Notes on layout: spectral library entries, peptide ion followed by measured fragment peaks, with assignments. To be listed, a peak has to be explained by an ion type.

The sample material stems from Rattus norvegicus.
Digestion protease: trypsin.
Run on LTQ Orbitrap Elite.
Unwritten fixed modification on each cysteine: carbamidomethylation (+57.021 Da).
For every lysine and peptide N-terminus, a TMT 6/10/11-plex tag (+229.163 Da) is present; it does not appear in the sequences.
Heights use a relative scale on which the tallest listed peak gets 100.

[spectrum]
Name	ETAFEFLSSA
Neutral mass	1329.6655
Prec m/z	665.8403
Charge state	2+
mz        Rel. Int. ion
807.409   100       b5
120.081   93        Imm-F
954.478   41        b6
678.366   31        b4
531.297   28        b3
177.087   22        y2
102.055   11        Imm-E
175.072   10        internal SS
230.171   8         whole tag
147.077   8         internal SS-CO
277.119   8         internal FE
359.215   6         b1
264.119   5         y3
Confidence: very high

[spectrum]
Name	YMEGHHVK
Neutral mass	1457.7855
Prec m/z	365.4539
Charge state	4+
mz        Rel. Int. ion
110.071   100       Imm-H
230.170   93        whole tag
376.276   90        y1
393.233   60        b1
475.346   38        y2
612.409   28        y3
104.053   27        Imm-M
524.279   21        b2
306.706   19        y3++
102.055   17        Imm-E
136.076   16        Imm-Y
Confidence: very high

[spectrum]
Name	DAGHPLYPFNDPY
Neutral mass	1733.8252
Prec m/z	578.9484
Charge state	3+
mz        Rel. Int. ion
279.134   100       y2
610.315   87        b4
305.661   57        b4++
230.170   49        whole tag
473.257   43        b3
410.729   41        b6++
261.123   40        y2-H2O
136.076   33        Imm-Y
492.262   31        b7++
110.071   28        Imm-H
474.199   28        internal PFND
582.321   27        a4
120.081   26        Imm-F
820.452   20        b6
354.187   19        b5++
359.171   13        internal PFN
345.198   13        b1
374.210   8         internal PLY
377.148   8         internal FND
Confidence: very high

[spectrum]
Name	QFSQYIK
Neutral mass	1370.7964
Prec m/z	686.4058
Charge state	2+
mz        Rel. Int. ion
230.170   100       whole tag
376.276   47        y1
358.229   43        b1
720.388   25        b4
883.451   24        b5
330.234   23        a1
489.360   21        y2
1014.584  19        y6
867.514   17        y5
505.297   16        b2
652.424   15        y3
136.076   14        Imm-Y
592.329   13        b3
996.538   12        b6
677.892   10        precursor-NH3++
477.303   9         a2
780.482   8         y4
855.455   8         a5
692.392   7         a4
363.167   5         internal FSQ
763.458   4         y4-NH3
120.081   4         Imm-F
Confidence: very high

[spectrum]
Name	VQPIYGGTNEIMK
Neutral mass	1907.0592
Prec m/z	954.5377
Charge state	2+
mz        Rel. Int. ion
230.170   100       whole tag
457.297   86        b2
329.238   63        b1
376.276   44        y1
301.244   43        a1
507.316   36        y2
1078.580  20        y8
667.435   18        b4
1241.644  17        y9
639.443   13        a4
620.404   13        y3
429.305   13        a2
946.042   13        precursor-NH3++
830.506   11        b5
136.075   8         Imm-Y
863.502   8         y5
749.450   8         y4
781.925   6         y12-H2O++ iso1
554.352   6         b3
781.424   6         y12-H2O++
Confidence: very high

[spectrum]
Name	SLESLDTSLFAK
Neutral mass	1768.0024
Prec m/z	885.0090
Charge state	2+
mz        Rel. Int. ion
230.170   100       whole tag
376.276   40        y1
874.471   36        b6
317.202   35        b1
447.313   34        y2
559.329   32        b3
895.544   32        y6
430.286   25        b2
594.381   23        y3
646.360   17        b4
1010.590  14        y7
1062.569  14        b8
1175.657  14        b9
402.293   12        a2
289.207   12        a1
876.016   12        precursor-H2O++
120.080   12        Imm-F
794.507   11        y5
1044.556  11        b8-H2O
531.337   9         a3
707.469   9         y4
975.535   9         b7
759.453   7         b5
1339.751  6         y10
Confidence: very high